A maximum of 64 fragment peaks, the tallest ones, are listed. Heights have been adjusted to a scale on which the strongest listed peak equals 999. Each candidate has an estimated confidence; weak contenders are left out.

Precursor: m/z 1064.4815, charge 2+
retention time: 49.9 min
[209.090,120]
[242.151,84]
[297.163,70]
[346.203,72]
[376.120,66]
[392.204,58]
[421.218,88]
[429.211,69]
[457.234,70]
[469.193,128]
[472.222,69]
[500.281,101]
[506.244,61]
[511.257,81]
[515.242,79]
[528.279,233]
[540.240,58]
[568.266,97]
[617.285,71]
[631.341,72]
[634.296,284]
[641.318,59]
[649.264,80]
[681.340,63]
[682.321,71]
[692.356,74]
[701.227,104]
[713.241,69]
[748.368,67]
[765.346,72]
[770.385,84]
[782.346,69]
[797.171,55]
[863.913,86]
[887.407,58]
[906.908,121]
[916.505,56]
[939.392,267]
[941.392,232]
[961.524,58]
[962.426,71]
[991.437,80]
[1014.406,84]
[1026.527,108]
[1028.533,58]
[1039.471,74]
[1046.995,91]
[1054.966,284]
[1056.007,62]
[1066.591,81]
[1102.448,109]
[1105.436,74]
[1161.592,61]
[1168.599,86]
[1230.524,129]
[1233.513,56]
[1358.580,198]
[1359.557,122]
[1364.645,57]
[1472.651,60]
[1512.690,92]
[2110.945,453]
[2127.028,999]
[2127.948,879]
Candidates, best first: {"VSQAAAELQQYC(+71.04)MQNAC(+71.04)K": "99%"}
Molecular formula: C87H142N26O30S3 | Precursor mass error: -3.0 ppm | Source protein: Guanine nucleotide-binding protein G(I)/G(S)/G(O) subunit gamma-10 (GNG10, P50151) | Position in protein: 28-45 | Species: Homo sapiens
Matched peaks:
[209.090,120] <none>
[242.151,84] <none>
[297.163,70] <b3-H2O+>
[346.203,72] <none>
[376.120,66] <none>
[392.204,58] <y3+>
[421.218,88] <none>
[429.211,69] <none>
[457.234,70] <b5+>
[469.193,128] <none>
[472.222,69] <none>
[500.281,101] <none>
[506.244,61] <y4+>
[511.257,81] <b6-NH3+>
[515.242,79] <none>
[528.279,233] <b6+>
[540.240,58] <none>
[568.266,97] <none>
[617.285,71] <y5-NH3+>
[631.341,72] <none>
[634.296,284] <y5+>
[641.318,59] <none>
[649.264,80] <none>
[681.340,63] <none>
[682.321,71] <none>
[692.356,74] <none>
[701.227,104] <none>
[713.241,69] <none>
[748.368,67] <none>
[765.346,72] <y6+>
[770.385,84] <none>
[782.346,69] <none>
[797.171,55] <none>
[863.913,86] <none>
[887.407,58] <none>
[906.908,121] <none>
[916.505,56] <none>
[939.392,267] <y7+>
[941.392,232] <none>
[961.524,58] <none>
[962.426,71] <y16-H2O++>
[991.437,80] <none>
[1014.406,84] <none>
[1026.527,108] <b10+>
[1028.533,58] <none>
[1039.471,74] <none>
[1046.995,91] <none>
[1054.966,284] <none>
[1056.007,62] <none>
[1066.591,81] <none>
[1102.448,109] <y8+>
[1105.436,74] <none>
[1161.592,61] <none>
[1168.599,86] <none>
[1230.524,129] <y9+>
[1233.513,56] <none>
[1358.580,198] <y10+>
[1359.557,122] <none>
[1364.645,57] <none>
[1472.651,60] <none>
[1512.690,92] <none>
[2110.945,453] <none>
[2127.028,999] <none>
[2127.948,879] <none>

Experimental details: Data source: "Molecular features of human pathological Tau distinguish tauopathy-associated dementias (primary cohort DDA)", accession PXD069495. Derived from Homo sapiens. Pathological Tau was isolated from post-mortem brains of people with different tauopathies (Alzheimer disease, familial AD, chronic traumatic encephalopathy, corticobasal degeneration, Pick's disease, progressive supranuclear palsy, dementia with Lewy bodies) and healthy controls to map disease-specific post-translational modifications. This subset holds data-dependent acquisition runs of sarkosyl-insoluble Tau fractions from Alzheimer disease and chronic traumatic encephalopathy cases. Proteins were subjected to digestion with trypsin. The mass spectrometer used for acquisition was timsTOF Pro.